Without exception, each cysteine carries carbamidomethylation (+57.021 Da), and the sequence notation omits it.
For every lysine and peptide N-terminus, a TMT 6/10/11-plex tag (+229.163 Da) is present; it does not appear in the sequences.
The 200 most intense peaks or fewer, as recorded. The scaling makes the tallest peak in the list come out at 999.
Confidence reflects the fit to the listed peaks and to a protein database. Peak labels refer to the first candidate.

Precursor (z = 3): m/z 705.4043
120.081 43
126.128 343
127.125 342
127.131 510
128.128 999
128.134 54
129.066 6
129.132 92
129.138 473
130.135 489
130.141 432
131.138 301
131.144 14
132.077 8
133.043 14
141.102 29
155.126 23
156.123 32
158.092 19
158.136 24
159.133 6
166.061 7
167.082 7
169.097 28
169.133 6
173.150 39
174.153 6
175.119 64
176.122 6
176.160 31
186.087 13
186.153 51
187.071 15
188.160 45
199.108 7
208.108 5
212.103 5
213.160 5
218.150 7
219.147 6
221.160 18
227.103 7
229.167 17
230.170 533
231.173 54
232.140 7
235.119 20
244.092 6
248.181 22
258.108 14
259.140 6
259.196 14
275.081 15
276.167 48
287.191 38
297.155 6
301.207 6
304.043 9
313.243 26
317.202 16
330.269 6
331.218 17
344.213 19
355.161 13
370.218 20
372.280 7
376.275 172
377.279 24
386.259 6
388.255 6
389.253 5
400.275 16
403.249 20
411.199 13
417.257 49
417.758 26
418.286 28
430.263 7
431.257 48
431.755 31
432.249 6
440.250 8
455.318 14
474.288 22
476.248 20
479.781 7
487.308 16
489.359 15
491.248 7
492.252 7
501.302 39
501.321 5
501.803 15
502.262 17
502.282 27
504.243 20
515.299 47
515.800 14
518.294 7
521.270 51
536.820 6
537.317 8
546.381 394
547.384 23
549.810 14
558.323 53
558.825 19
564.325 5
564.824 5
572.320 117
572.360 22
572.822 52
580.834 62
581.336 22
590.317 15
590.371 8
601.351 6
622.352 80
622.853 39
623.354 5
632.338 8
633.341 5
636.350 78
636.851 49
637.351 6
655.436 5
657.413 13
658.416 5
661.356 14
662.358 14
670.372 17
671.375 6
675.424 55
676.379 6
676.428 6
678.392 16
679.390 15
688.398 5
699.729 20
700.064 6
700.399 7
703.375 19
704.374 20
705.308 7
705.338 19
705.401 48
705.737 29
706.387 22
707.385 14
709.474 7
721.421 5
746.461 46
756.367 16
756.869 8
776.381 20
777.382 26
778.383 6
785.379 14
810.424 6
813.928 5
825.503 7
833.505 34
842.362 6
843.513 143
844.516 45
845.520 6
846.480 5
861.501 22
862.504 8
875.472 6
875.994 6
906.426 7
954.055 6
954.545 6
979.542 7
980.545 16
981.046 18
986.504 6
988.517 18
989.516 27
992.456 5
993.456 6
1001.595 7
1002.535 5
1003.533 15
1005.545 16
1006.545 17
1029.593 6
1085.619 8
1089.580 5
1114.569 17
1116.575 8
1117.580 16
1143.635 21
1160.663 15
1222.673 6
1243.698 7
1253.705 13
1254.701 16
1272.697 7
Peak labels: y1 = 376.275, y2 = 489.359, y3 = 546.381, y4 = 675.424, y5 = 746.461, y6 = 843.513, y8 = 1085.619, y10 = 1253.705, b1 = 287.191, b2 = 344.213, b3 = 504.243, b4 = 861.501, b4 2+ = 431.257, b5 2+ = 479.781, b6 = 1029.593, b6 2+ = 515.299, b7 = 1143.635, b7 2+ = 572.320, b8 2+ = 636.350, y4-H2O = 657.413, y6-H2O = 825.503, y7-NH3 = 954.545, a1 = 259.196, a3 = 476.248, a4 = 833.505, a6 = 1001.595, p-NH3 3+ = 699.729, p 3+ = 705.401, AEG internal = 258.108, QPA internal = 297.155, PAEG internal = 355.161, PANQ internal = 411.199, immonium C(cam) = 133.043, whole tag = 230.170, reporter = 126.128, reporter = 127.125, reporter = 127.131, reporter = 128.128, reporter = 128.134, reporter = 129.132, reporter = 129.138, reporter = 130.135, reporter = 130.141, reporter = 131.138, reporter = 131.144, whole tag isotope = 231.173, y1 isotope = 377.279, b4 2+ isotope = 431.755, b6 2+ isotope = 515.800, y3 isotope = 547.384, b7 2+ isotope = 572.822, b8 2+ isotope = 636.851, b8 2+ 2nd isotope = 637.351, y4-H2O isotope = 658.416, y4 isotope = 676.428, p-NH3 3+ isotope = 700.064, p-NH3 3+ 2nd isotope = 700.399, p 3+ isotope = 705.737, y6 isotope = 844.516, y6 2nd isotope = 845.520, b4 isotope = 862.504, y10 isotope = 1254.701
Best candidate: GGCKPANQPAEGLK
Probability correct: 0.99
Could also be: -
Molecular formula: C83[13C]12H159N22[15N]3O26S
Monoisotopic mass: 2113.1922 Da
Precursor mass error: -0.6 ppm
Share of listed intensity explained: 75%
Protein: G protein-regulated inducer of neurite outgrowth 3 (Gprin3, Q8BWS5)
Residues whose order the peaks leave open: none

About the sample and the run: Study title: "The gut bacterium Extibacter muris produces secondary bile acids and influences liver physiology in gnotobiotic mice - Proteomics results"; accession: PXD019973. The sample comes from Mus musculus. Recorded for this sample: material: liver. The digestion used trypsin. Mass spectrometer: Q Exactive HF.